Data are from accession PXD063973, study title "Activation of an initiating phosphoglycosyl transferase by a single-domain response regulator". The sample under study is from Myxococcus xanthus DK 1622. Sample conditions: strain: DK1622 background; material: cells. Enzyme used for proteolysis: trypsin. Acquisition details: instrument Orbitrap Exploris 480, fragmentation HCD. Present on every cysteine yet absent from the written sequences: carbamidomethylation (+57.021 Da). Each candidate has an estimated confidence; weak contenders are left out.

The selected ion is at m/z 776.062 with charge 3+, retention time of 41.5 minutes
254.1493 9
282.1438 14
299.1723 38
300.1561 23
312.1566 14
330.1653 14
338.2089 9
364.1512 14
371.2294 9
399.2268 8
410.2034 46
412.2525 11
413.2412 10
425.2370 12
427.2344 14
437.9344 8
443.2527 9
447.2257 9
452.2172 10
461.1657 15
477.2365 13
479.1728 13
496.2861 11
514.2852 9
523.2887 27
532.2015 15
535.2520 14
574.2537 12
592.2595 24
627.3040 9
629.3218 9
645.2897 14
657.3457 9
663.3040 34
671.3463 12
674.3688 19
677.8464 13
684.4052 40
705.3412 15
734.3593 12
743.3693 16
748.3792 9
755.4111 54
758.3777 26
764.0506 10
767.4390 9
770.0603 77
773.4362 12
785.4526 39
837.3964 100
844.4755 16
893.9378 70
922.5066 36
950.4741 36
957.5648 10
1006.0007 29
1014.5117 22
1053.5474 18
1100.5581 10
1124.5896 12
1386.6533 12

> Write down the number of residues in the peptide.
Length: 21 residues.

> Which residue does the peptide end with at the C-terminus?
The residue is arginine (R).

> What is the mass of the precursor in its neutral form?
Taking the proton mass 1.00728 off the m/z and then multiplying by 3 gives 2325.164 Da.

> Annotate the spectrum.
282.1438,b3-NH3
299.1723,b3
300.1561,LAD internal
410.2034,b4-NH3
413.2412,LLAD internal
427.2344,b4
523.2887,b5-NH3
677.8464,y12++
684.4052,y6
734.3593,y13-H2O++
743.3693,y13++
767.4390,y7-H2O
770.0603,precursor-H2O+++
785.4526,y7
837.3964,y15++
893.9378,y16++
922.5066,y8
950.4741,y17++
1006.0007,y18-NH3++
1014.5117,y18++
1053.5474,y9
1124.5896,y10
1386.6533,b13-H2O

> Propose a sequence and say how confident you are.
QGIQLLGMMTEAMHTPLLADR
Chance of being right: 0.99

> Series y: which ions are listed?
y6, y7, y8, y9, y10, y12, y13, y15, y16, y17 and y18.